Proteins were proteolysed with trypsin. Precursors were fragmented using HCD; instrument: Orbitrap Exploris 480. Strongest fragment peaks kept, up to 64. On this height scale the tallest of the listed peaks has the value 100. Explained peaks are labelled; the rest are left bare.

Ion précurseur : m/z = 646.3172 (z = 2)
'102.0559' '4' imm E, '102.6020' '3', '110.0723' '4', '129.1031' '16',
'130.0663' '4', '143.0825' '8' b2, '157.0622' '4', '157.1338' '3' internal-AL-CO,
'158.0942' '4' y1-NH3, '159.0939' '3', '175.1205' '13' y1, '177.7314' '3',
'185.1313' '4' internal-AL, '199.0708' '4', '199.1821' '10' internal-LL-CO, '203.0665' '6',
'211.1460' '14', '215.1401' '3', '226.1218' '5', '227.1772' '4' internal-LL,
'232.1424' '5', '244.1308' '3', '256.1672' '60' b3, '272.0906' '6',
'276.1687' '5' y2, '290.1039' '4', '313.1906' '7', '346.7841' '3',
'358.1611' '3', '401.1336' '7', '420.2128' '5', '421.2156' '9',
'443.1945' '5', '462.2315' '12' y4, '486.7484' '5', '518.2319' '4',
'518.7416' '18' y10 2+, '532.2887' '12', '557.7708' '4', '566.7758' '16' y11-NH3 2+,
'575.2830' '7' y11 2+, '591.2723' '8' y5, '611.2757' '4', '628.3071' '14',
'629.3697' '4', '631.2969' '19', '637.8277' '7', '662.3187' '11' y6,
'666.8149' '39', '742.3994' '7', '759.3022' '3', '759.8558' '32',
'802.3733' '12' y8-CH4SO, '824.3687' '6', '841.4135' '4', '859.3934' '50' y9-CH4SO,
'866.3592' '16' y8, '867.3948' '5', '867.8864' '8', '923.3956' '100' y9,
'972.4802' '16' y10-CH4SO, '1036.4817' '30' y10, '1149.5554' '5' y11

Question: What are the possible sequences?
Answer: AALLGGM(ox)AEGETR
Conf.: 0.90
Also possible: -

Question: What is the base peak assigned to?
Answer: It is y9 at m/z 923.3956: the last 9 residues (GGMAEGETR), charge 1+.

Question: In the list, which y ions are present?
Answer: y1, y2, y4, y5, y6, y8, y9, y10 and y11.

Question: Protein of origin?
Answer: 3-phosphoshikimate 1-carboxyvinyltransferase (aroA, A0A8S0W8S4), residues 28 to 40.

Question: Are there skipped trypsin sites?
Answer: None.